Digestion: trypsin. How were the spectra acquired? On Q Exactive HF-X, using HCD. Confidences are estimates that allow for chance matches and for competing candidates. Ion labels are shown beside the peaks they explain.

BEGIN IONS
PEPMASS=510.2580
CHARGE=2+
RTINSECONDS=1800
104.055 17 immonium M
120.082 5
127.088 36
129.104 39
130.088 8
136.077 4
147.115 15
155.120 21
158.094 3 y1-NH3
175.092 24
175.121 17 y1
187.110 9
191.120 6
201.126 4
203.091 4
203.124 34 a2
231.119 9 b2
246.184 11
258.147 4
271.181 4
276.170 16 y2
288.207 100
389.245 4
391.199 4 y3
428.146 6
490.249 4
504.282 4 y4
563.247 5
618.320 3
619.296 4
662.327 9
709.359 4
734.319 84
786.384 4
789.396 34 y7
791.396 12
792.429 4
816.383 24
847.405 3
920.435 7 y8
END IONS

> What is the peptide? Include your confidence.
VMGNNLDTR
How sure: 99%
Runners-up: nothing close

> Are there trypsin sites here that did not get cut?
Missed sites: 0.